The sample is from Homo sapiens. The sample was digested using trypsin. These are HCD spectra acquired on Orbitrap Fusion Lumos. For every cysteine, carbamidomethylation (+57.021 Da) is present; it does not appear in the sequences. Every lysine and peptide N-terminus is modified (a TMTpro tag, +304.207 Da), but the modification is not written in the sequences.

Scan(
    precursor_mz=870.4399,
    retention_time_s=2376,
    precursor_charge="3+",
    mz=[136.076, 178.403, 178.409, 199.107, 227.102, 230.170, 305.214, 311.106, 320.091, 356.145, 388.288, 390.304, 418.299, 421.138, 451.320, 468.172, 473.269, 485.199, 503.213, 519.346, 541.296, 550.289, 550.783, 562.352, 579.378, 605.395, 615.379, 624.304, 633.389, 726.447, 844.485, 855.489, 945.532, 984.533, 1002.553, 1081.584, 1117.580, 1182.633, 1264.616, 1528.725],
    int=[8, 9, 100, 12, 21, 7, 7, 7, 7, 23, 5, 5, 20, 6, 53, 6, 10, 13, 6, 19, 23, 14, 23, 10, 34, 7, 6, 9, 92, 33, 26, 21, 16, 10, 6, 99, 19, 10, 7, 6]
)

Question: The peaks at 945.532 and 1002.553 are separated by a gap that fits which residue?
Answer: For a gap of 57.021, the match is glycine (G), with residue mass 57.021.

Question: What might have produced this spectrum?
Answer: LTNPNTGDM[Oxidation]YTPEEFQK
Certainty: 99%

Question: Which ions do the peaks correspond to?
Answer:
y(1) 451.320
y(2) 579.378
y(3) 726.447
y(4) 855.489
y(5) 984.533
y(6) 1081.584
y(6)²⁺ 541.296
y(7) 1182.633
b(1) 418.299
b(2) 519.346
b(3) 633.389
b(5) 844.485
b(6) 945.532
b(7) 1002.553
b(8) 1117.580
b(9) 1264.616
b(11) 1528.725
y(2)-NH3 562.352
b(3)-H2O 615.379
a(1) 390.304
a(3) 605.395
internal-TP 199.107
internal-PE 227.102
internal-M[Oxidation]Y 311.106
internal-GDM[Oxidation] 320.091
internal-PEE 356.145
internal-TGDM[Oxidation] 421.138
internal-PNTGD 485.199
internal-PEEF 503.213
imm(Y) 136.076
intact tag 305.214

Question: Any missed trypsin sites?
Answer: None present.